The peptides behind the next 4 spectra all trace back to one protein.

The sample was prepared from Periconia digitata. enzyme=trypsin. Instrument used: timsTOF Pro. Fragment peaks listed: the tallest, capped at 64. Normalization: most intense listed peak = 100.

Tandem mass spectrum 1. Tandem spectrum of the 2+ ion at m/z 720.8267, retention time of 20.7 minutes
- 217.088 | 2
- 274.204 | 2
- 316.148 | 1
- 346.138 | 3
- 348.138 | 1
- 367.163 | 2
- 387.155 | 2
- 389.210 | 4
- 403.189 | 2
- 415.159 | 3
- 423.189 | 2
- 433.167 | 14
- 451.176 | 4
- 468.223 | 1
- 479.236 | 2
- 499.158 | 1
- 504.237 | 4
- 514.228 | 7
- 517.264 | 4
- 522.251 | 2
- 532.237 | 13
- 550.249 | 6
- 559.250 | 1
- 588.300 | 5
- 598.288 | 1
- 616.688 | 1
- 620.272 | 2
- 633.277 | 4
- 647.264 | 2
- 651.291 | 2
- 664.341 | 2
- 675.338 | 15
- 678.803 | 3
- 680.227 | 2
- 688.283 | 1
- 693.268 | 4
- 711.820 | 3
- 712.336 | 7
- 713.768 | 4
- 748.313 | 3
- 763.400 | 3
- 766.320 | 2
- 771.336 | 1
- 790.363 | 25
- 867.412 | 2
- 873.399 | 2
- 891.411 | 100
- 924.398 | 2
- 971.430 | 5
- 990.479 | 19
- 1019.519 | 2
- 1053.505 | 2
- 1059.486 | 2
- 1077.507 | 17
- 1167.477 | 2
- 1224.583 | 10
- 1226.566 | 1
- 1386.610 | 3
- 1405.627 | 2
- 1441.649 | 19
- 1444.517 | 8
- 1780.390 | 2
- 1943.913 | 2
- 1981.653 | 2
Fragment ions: int(VTD) = 316.148 | b3-H2O = 346.138 | y3 = 389.210 | b4-H2O = 433.167 | b4 = 451.176 | y4 = 517.264 | a5 = 522.251 | b5-H2O = 532.237 | b5 = 550.249 | y5 = 588.300 | b6-H2O = 633.277 | b6 = 651.291 | y6 = 675.338 | parent-H2O(2+) = 711.820 | b7-H2O = 748.313 | b7 = 766.320 | y7 = 790.363 | y8-H2O = 873.399 | y8 = 891.411 | b9 = 924.398 | y9 = 990.479 | y10-H2O = 1059.486 | y10 = 1077.507 | b11 = 1167.477 | y11 = 1224.583
Best candidate: ESFSVTDSAQDVR
How sure: 0.99

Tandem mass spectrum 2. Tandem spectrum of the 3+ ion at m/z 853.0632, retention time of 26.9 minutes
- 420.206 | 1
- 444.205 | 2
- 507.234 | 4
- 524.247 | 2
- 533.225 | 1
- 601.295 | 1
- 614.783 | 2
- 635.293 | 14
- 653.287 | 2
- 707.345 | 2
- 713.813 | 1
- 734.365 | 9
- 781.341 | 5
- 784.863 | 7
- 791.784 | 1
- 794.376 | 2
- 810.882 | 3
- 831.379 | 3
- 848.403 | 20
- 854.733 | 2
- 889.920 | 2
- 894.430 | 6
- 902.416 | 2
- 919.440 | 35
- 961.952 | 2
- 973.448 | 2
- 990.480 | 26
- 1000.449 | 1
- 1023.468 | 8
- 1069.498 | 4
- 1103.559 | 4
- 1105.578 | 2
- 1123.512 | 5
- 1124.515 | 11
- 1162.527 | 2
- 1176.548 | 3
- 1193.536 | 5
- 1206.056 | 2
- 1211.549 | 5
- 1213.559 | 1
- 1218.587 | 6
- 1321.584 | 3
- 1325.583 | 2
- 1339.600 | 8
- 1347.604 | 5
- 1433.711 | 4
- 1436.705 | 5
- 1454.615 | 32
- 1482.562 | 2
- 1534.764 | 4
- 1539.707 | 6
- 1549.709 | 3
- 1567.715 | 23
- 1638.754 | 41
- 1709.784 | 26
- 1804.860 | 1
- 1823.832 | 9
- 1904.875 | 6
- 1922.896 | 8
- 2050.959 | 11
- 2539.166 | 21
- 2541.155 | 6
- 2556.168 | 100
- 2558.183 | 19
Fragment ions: y4 = 420.206 | int(SQDL) = 444.205 | y5 = 507.234 | b5 = 524.247 | y6 = 635.293 | b6 = 653.287 | y7 = 734.365 | b7 = 781.341 | b15-H2O(2+) = 810.882 | y8-NH3 = 831.379 | y8 = 848.403 | b8 = 894.430 | y9-NH3 = 902.416 | y9 = 919.440 | b18(2+) = 961.952 | y10-NH3 = 973.448 | y10 = 990.480 | b9 = 1023.468 | b20(2+) = 1069.498 | y11 = 1103.559 | b10 = 1124.515 | b22(2+) = 1162.527 | b11-H2O = 1193.536 | b23(2+) = 1206.056 | b11 = 1211.549 | y12 = 1218.587 | b12-H2O = 1321.584 | b12 = 1339.600 | b13 = 1454.615 | b14-H2O = 1549.709 | b14 = 1567.715 | b15 = 1638.754 | b16 = 1709.784 | b17 = 1823.832 | b18-H2O = 1904.875 | b18 = 1922.896 | b19 = 2050.959
Best candidate: EHSAVEQLETSQDLAANVQSDASK
How sure: 0.98

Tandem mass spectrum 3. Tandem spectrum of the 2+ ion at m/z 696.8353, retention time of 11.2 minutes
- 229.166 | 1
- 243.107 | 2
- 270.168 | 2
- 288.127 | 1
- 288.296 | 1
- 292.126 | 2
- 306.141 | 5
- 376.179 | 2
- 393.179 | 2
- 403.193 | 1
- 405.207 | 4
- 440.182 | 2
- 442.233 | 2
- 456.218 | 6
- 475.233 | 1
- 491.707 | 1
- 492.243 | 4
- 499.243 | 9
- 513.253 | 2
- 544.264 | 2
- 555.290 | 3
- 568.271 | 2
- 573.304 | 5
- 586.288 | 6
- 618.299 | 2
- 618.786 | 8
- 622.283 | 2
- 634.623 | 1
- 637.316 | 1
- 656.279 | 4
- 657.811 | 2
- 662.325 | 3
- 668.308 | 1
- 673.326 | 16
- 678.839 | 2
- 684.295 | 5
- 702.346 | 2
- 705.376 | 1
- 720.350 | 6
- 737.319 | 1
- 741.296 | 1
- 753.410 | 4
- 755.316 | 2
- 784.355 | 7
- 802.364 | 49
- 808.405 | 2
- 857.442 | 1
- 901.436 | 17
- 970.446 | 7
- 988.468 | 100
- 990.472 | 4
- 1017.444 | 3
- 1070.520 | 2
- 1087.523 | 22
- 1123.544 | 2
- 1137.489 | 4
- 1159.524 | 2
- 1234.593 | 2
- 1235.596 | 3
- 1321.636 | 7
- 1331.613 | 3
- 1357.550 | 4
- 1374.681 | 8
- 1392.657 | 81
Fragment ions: b3-H2O = 288.127 | b3 = 306.141 | y8-NH3(2+) = 393.179 | b4 = 405.207 | y4 = 442.233 | b5 = 492.243 | y11(2+) = 544.264 | y6-H2O = 568.271 | b6-H2O = 573.304 | y6 = 586.288 | y7 = 673.326 | b7-H2O = 702.346 | b7 = 720.350 | y8-H2O = 784.355 | y8 = 802.364 | y9 = 901.436 | y10-H2O = 970.446 | y10 = 988.468 | y11-NH3 = 1070.520 | y11 = 1087.523 | b12 = 1159.524 | y12 = 1234.593 | y12 13C = 1235.596 | y13 = 1321.636 | parent = 1392.657
Best candidate: ASFVSVESSGHASK
How sure: 0.99

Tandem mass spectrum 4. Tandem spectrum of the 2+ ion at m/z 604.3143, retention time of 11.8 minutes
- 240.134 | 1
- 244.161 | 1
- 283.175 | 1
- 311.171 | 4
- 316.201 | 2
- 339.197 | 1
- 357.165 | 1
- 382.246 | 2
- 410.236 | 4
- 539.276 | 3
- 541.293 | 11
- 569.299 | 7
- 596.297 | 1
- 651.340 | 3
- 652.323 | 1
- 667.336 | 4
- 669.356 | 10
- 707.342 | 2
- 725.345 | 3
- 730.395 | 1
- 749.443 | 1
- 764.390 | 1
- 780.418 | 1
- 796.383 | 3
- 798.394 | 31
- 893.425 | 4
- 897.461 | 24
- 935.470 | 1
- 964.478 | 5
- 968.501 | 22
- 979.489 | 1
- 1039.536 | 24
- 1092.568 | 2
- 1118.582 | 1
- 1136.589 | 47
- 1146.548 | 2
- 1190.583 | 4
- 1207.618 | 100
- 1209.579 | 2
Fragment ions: b3 = 240.134 | y2 = 244.161 | a4 = 283.175 | b4 = 311.171 | b5 = 410.236 | b6 = 539.276 | y5 = 541.293 | int(PAAVEQ) = 596.297 | y6-H2O = 651.340 | y6-NH3 = 652.323 | b7 = 667.336 | y6 = 669.356 | b8 = 764.390 | y7 = 798.394 | b9 = 893.425 | y8 = 897.461 | b10 = 964.478 | y9 = 968.501 | y10 = 1039.536 | y11-H2O = 1118.582 | y11 = 1136.589 | parent = 1207.618
Best candidate: APAAVEQPEAPK
How sure: 0.99

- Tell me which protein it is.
  Mucin-7 (PDIGIT_LOCUS8812, A0A9W4UIQ4).

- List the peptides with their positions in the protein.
  ASFVSVESSGHASK (51-64), ESFSVTDSAQDVR (83-95), EHSAVEQLETSQDLAANVQSDASK (757-780), APAAVEQPEAPK (781-792).

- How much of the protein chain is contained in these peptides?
  That is 63 of 811 residues, so 8%.